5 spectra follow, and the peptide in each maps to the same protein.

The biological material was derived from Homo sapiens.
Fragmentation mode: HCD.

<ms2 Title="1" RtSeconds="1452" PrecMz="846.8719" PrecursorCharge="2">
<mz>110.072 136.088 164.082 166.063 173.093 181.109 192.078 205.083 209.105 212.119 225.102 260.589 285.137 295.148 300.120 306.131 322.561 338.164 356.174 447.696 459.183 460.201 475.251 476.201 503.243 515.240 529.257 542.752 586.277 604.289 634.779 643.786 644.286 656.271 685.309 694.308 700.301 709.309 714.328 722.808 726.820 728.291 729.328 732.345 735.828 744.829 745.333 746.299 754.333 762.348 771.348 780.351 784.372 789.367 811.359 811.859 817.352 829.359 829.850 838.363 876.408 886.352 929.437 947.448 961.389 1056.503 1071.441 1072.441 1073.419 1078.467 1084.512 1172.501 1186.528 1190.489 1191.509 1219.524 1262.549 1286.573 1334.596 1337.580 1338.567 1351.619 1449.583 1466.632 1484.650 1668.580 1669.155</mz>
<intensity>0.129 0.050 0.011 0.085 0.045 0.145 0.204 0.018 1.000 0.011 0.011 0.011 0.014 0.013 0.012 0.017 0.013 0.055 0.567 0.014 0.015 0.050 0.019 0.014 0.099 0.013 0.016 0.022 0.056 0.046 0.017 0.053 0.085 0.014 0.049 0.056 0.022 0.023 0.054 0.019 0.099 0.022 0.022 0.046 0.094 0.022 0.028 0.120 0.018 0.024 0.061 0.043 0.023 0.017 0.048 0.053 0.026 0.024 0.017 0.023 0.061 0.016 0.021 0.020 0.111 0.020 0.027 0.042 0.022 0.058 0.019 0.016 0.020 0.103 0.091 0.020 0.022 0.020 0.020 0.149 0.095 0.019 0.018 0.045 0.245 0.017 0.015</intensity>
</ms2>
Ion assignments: {"110.072": "H immonium", "173.093": "int. TA", "181.109": "a2", "205.083": "y2", "209.105": "b2", "225.102": "int. HS", "285.137": "int. HF", "295.148": "int. FF", "306.131": "y3", "338.164": "b3-18", "356.174": "b3", "475.251": "a4", "503.243": "b4", "542.752": "b10(2+)", "586.277": "b11(2+)", "604.289": "b5", "634.779": "b12-18(2+)", "643.786": "b12(2+)", "685.309": "b13-18(2+)", "694.308": "b13(2+)", "714.328": "b6-18", "728.291": "y7-18", "732.345": "b6", "735.828": "b14-18(2+)", "744.829": "b14(2+)", "745.333": "b14(2+) isotope", "746.299": "y7", "771.348": "b7-18", "780.351": "b15(2+)", "789.367": "b7", "811.359": "y15(2+)", "811.859": "y15(2+) isotope", "817.352": "y8", "838.363": "prec-17(2+)", "876.408": "b8", "886.352": "y9-18", "929.437": "b9-18", "947.448": "b9", "961.389": "y10", "1056.503": "a10", "1071.441": "y11-18", "1072.441": "y11-17", "1084.512": "b10", "1172.501": "y12-18", "1190.489": "y12", "1286.573": "b12", "1337.580": "y13", "1466.632": "y14-18", "1484.650": "y14"}
What it could be:
- AHFFTQGSAHSDTTAD (prob. 99%)

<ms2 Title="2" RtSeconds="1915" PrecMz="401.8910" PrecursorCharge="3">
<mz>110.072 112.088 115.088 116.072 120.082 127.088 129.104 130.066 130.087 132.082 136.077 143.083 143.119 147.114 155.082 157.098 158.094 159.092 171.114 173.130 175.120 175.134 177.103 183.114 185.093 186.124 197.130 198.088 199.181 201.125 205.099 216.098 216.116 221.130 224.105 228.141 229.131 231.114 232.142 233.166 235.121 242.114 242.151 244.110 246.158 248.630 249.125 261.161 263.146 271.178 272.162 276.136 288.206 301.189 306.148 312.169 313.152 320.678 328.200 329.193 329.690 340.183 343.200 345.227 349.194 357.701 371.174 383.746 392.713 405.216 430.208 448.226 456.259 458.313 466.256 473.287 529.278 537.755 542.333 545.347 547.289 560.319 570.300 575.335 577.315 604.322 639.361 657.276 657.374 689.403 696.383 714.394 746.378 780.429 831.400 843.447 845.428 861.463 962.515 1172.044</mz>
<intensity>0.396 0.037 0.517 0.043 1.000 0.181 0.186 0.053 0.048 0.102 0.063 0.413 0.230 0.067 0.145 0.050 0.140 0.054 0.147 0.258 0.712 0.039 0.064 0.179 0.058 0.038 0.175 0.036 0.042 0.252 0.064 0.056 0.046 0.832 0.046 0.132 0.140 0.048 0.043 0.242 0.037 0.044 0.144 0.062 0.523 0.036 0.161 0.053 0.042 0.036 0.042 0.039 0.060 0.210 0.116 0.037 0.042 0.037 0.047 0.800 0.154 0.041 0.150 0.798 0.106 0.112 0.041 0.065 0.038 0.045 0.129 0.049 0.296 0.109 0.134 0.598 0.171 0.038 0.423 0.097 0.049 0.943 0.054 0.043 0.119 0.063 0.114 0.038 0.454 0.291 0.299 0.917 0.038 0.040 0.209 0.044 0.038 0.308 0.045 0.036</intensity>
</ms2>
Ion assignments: {"112.088": "R-17 immonium", "115.088": "a2", "120.082": "F immonium", "127.088": "int. GP-28", "143.083": "b2", "143.119": "int. AV-28", "155.082": "int. GP", "157.098": "int. PS-28", "158.094": "y1-17", "171.114": "int. AV", "173.130": "int. VT-28", "175.120": "y1", "177.103": "int. FG-28", "183.114": "int. VT-18", "185.093": "int. PS", "198.088": "int. SQ-18", "201.125": "int. VT", "205.099": "int. FG", "216.098": "int. SQ", "221.130": "int. TF-28", "224.105": "int. GPS-18", "229.131": "y2-17", "231.114": "int. TF-18", "242.114": "int. GPS", "242.151": "b3", "246.158": "y2", "249.125": "int. TF", "272.162": "int. AVT", "306.148": "int. TFG", "313.152": "int. PSQ", "320.678": "y6-17(2+)", "328.200": "y3-17", "329.193": "y6(2+)", "343.200": "b4", "345.227": "y3", "357.701": "y7(2+)", "405.216": "int. VTFG", "456.259": "y4-17", "473.287": "y4", "529.278": "b6-18", "547.289": "b6", "560.319": "y5", "639.361": "y6-18", "657.374": "y6", "696.383": "y7-18", "714.394": "y7", "843.447": "y8-18", "861.463": "y8", "962.515": "y9"}
What it could be:
- AAVTFGPSQVAR (prob. 99%)

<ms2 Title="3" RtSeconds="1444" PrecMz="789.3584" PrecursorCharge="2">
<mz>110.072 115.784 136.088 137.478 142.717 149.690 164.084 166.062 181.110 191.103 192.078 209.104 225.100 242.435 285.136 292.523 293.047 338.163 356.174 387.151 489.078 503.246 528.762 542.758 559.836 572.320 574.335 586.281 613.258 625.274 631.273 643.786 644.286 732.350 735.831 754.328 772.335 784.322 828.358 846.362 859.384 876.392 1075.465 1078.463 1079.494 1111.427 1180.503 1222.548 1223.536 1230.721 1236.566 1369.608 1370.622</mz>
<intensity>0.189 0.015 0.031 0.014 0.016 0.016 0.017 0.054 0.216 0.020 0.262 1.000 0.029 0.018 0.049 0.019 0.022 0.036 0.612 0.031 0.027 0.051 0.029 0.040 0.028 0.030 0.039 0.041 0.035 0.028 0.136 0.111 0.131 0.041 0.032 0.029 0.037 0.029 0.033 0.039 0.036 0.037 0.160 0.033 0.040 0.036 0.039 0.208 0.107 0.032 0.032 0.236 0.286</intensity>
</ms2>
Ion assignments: {"110.072": "H immonium", "181.110": "a2", "191.103": "y2", "209.104": "b2", "225.100": "int. HS", "285.136": "int. HF", "338.163": "b3-18", "356.174": "b3", "503.246": "b4", "542.758": "b10(2+)", "586.281": "b5-18", "613.258": "y6-18", "631.273": "y6", "643.786": "b12(2+)", "644.286": "b12(2+) isotope", "732.350": "b6", "735.831": "b14-18(2+)", "772.335": "b7-17", "828.358": "y9-18", "846.362": "y9", "859.384": "b8-17", "1075.465": "y11", "1222.548": "y12", "1369.608": "y13", "1370.622": "y13 isotope"}
What it could be:
- AHFFTQGSAHSDTTA (prob. 99%)

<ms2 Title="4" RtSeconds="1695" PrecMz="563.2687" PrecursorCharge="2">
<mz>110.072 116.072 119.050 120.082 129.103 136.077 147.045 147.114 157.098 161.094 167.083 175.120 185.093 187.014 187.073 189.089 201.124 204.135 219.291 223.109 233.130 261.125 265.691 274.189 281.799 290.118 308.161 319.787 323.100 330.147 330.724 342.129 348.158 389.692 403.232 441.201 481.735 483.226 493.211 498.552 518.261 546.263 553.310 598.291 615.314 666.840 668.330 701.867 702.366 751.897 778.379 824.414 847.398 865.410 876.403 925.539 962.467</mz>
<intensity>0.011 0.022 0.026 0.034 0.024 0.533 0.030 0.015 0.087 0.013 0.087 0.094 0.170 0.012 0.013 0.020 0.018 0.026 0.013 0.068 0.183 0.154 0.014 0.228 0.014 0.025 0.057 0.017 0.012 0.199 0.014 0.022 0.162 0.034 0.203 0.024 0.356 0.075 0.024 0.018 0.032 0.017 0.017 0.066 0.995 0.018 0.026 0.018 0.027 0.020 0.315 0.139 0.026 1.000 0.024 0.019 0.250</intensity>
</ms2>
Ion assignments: {"136.077": "Y immonium", "157.098": "int. PS-28", "167.083": "int. PS-18", "175.120": "y1", "185.093": "int. PS", "233.130": "a2", "261.125": "b2", "274.189": "y2", "308.161": "y5(2+)", "330.147": "b3-18", "348.158": "b3", "389.692": "y6(2+)", "403.232": "y3", "441.201": "int. PDEV", "481.735": "y8(2+)", "493.211": "b4-18", "518.261": "y4", "598.291": "y5-17", "615.314": "y5", "778.379": "y6", "847.398": "y7-18", "865.410": "y7", "962.467": "y8"}
What it could be:
- YPSYPDEVR (prob. 99%)

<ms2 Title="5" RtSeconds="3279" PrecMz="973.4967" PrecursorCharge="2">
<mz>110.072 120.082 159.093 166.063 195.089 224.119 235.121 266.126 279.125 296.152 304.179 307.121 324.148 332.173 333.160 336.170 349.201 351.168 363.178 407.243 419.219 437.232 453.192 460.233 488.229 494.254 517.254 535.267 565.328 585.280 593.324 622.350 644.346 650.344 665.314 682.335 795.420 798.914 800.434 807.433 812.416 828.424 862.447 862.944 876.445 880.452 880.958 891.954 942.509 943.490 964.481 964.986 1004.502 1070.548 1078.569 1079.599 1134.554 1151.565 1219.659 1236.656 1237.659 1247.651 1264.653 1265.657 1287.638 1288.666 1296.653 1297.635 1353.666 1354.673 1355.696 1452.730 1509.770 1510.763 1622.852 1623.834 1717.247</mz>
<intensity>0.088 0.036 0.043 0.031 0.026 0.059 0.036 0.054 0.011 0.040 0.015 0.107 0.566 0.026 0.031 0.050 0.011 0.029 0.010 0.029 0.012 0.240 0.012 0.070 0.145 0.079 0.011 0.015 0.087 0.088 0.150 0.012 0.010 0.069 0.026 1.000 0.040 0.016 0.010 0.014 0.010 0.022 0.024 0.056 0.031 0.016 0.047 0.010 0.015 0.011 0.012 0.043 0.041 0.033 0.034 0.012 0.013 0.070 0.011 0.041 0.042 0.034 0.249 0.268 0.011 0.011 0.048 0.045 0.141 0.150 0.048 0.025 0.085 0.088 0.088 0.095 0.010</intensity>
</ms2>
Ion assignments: {"110.072": "H immonium", "120.082": "F immonium", "159.093": "W immonium", "235.121": "int. PH", "266.126": "int. HQ", "296.152": "a2", "324.148": "b2", "332.173": "int. PPH", "333.160": "y3-18", "351.168": "y3", "363.178": "int. PHQ", "407.243": "int. HLGV", "419.219": "b3-18", "437.232": "b3", "460.233": "int. PPHQ", "488.229": "y4", "494.254": "b4", "517.254": "int. PPHQG", "565.328": "a5", "585.280": "y5", "593.324": "b5", "622.350": "a6", "650.344": "b6", "665.314": "y6-17", "682.335": "y6", "795.420": "y7", "862.447": "b16(2+)", "876.445": "b8", "880.452": "y17(2+)", "964.481": "prec-18(2+)", "964.986": "prec-17(2+)", "1004.502": "b10", "1070.548": "y10", "1151.565": "b11", "1236.656": "a12", "1237.659": "a12 isotope", "1264.653": "b12", "1265.657": "b12 isotope", "1296.653": "y12", "1353.666": "y13", "1354.673": "y13 isotope", "1452.730": "y14", "1509.770": "y15", "1510.763": "y15 isotope", "1622.852": "y16"}
What it could be:
- WHLGVGPEGAFLPPHQGF (prob. 99%)

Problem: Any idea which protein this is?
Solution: Arylsulfatase A (ARSA, P15289).

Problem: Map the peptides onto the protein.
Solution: WHLGVGPEGAFLPPHQGF (124-141), YPSYPDEVR (376-384), AHFFTQGSAHSDTTA (396-410), AHFFTQGSAHSDTTAD (396-411), AAVTFGPSQVAR (468-479).

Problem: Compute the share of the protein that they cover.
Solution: 11% of the protein: 55 of 507 residues.